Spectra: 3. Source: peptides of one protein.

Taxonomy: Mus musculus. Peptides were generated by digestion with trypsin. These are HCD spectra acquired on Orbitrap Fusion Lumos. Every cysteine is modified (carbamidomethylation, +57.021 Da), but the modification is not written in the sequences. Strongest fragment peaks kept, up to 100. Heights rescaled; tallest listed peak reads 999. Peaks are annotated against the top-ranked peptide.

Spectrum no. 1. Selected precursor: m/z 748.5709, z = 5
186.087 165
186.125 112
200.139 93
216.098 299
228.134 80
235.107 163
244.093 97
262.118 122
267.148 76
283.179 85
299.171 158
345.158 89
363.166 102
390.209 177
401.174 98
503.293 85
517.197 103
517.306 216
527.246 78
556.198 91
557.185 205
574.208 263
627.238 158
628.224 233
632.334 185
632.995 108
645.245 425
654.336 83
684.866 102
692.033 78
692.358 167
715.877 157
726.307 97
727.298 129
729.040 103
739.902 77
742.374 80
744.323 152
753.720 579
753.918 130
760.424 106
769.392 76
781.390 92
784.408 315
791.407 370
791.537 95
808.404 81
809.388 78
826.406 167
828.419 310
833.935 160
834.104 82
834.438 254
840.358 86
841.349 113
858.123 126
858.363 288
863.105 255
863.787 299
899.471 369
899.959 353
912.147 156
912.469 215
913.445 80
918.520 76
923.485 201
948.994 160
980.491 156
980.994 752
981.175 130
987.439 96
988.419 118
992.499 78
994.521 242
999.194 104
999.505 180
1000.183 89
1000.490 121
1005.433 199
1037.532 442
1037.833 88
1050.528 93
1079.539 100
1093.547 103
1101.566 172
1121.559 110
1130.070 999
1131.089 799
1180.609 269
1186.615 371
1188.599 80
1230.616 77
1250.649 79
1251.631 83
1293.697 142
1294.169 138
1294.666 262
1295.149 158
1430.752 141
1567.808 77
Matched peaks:
517.306	y4+
632.334	y5+ +D
760.424	y6+ +K
923.485	y7+ +Y
994.521	y8+ +A
1180.609	y9+ +W
1293.697	y10+ +L
1430.752	y11+ +H
715.877	y11++
1567.808	y12+ +H
784.408	y12++
833.935	y13++ +V
899.471	y14++ +M
980.994	y15++ +Y
654.336	y15+++
1037.532	y16++ +L
692.033	y16+++
1101.566	y17++ +Q
1130.070	y18++ +G
753.720	y18+++
1186.615	y19++ +I
791.407	y19+++
1250.649	y20++ +Q
834.104	y20+++
1294.169	y21++ +S
863.105	y21+++
912.147	y22+++ +F
244.093	b2+ +QD
574.208	b5+ +SNE
645.245	b6+ +A
744.323	b7+ +V
858.363	b9+ +GG
1005.433	b10+ +F
1121.559	y18-NH3++
556.198	b5-H2O+
557.185	b5-NH3+
627.238	b6-H2O+
628.224	b6-NH3+
726.307	b7-H2O+
727.298	b7-NH3+
840.358	b9-H2O+
841.349	b9-NH3+
988.419	b10-NH3+
216.098	a2+
186.087	internal-GQ
228.134	internal-AVG
235.107	internal-FS
262.118	internal-GGF
299.171	internal-QIG
345.158	internal-FSQ-H2O
363.166	internal-FSQ
834.438	y13++ isotope
1294.666	y21++ isotope
Assignment: QDSNEAVGGFFSQIGQLYMVHHLWAYKDLQTR
Match probability: 0.99
Competing matches: n/a

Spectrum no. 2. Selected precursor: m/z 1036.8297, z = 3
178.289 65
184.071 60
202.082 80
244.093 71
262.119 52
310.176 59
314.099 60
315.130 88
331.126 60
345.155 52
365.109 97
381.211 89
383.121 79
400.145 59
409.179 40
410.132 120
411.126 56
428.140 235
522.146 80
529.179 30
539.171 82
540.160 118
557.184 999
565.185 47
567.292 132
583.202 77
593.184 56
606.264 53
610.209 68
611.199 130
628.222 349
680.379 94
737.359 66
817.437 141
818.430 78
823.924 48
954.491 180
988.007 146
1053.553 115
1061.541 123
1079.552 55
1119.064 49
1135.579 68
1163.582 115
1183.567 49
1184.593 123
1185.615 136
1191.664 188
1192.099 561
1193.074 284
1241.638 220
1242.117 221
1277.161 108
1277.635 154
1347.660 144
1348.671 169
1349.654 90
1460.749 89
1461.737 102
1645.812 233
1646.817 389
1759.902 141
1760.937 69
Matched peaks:
310.176	y2+ +YK
381.211	y3+ +A
567.292	y4+ +W
680.379	y5+ +L
817.437	y6+ +H
954.491	y7+ +H
1053.553	y8+ +V
1184.593	y9+ +M
1347.660	y10+ +Y
1460.749	y11+ +L
1645.812	y13+ +GQ
314.099	b3+ +(pyro)-QDS
428.140	b4+ +N
557.184	b5+ +E
628.222	b6+ +A
410.132	b4-H2O+
539.171	b5-H2O+
540.160	b5-NH3+
610.209	b6-H2O+
611.199	b6-NH3+
400.145	a4+
184.071	internal-SN-H2O
202.082	internal-SN
244.093	internal-NE
262.119	internal-GGF
315.130	internal-NEA
331.126	internal-SNE
1348.671	y10+ isotope
1646.817	y13+ isotope
Assignment: (pyro)-QDSNEAVGGFFSQIGQLYMVHHLWAYK
Match probability: 0.99
Competing matches: n/a

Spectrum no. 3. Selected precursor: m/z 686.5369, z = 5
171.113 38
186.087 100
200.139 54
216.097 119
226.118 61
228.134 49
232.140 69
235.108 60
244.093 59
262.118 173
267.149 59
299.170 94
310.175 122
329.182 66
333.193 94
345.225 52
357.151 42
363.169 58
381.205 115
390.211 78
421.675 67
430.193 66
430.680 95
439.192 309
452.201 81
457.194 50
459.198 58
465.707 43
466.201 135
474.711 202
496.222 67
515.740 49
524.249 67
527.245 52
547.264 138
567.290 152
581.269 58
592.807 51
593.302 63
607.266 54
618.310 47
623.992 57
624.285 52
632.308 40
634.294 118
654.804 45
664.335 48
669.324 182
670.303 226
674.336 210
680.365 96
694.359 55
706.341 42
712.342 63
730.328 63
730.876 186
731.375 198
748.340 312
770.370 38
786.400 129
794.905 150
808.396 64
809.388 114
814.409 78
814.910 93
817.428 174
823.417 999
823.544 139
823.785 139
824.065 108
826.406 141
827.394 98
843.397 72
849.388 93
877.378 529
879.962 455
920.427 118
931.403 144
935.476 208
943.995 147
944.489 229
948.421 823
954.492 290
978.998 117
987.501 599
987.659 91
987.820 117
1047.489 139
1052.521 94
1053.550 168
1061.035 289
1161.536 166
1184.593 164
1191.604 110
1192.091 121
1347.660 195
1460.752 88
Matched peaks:
310.175	y2+ +YK
567.290	y4+ +WA
680.365	y5+ +L
817.428	y6+ +H
954.492	y7+ +H
1053.550	y8+ +V
1184.593	y9+ +M
592.807	y9++
1347.660	y10+ +Y
674.336	y10++
1460.752	y11+ +L
730.876	y11++
794.905	y12++ +Q
823.417	y13++ +G
879.962	y14++ +I
943.995	y15++ +Q
987.501	y16++ +S
1061.035	y17++ +F
1191.604	y20++ +GGF
547.264	b4+
634.294	b5+ +S
748.340	b6+ +N
877.378	b7+ +E
439.192	b7++
948.421	b8+ +A
474.711	b8++
1047.489	b9+ +V
524.249	b9++
1161.536	b11+ +GG
581.269	b11++
654.804	b12++ +F
786.400	y12-NH3++
814.910	y13-NH3++
935.476	y15-NH3++
978.998	y16-NH3++
1052.521	y17-NH3++
730.328	b6-H2O+
430.193	b7-H2O++
430.680	b7-NH3++
931.403	b8-NH3+
465.707	b8-H2O++
466.201	b8-NH3++
515.740	b9-NH3++
849.388	a7+
920.427	a8+
171.113	internal-AV
186.087	internal-GQ
216.097	internal-SQ
228.134	internal-AVG
235.108	internal-FS
244.093	internal-QD
262.118	internal-GGF
299.170	internal-QIG
329.182	internal-SQI
731.375	y11++ isotope
944.489	y15++ isotope
Assignment: FRQDSNEAVGGFFSQIGQLYMVHHLWAYK
Match probability: 0.99
Competing matches: n/a

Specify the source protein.
Glioblastoma amplified sequence (Nipsnap2, Q7TMG8).

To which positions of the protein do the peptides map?
FRQDSNEAVGGFFSQIGQLYMVHHLWAYK (207-235), QDSNEAVGGFFSQIGQLYMVHHLWAYK (209-235), QDSNEAVGGFFSQIGQLYMVHHLWAYKDLQTR (209-240).

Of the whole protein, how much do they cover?
Sequence coverage: 34/281 residues, 12%.